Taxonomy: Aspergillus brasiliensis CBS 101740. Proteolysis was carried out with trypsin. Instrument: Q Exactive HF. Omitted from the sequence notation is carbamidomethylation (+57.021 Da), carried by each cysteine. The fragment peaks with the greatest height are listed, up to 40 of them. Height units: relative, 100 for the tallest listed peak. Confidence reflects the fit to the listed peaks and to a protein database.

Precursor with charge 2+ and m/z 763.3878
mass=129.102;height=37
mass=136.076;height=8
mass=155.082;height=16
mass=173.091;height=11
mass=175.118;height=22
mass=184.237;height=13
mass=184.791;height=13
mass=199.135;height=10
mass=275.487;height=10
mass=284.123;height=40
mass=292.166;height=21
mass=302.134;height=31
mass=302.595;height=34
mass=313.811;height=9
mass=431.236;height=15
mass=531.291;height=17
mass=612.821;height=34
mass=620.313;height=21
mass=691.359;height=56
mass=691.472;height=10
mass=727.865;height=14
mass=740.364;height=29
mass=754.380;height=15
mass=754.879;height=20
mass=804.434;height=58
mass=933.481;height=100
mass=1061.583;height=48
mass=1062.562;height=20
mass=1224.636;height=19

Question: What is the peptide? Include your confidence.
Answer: {"ATEYKELAMKGER": "99%"}

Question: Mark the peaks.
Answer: Imm-Y = 136.076, b2-H2O = 155.082, b2 = 173.091, y1 = 175.118, b3-H2O = 284.123, int YK = 292.166, b3 = 302.134, y9^2 = 531.291, y10^2 = 612.821, y5 = 620.313, y6 = 691.359, y12^2 = 727.865, parent-H2O^2 = 754.380, parent-NH3^2 = 754.879, y7 = 804.434, y8 = 933.481, y9 = 1061.583, y10 = 1224.636

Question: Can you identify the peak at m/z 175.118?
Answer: The ion y1 gives the peak at m/z 175.118; it corresponds to the last residue (R), charge 1+.

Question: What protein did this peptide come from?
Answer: Uncharacterized protein (ASPBRDRAFT_119451, A0A1L9USW0), residues 750 to 762.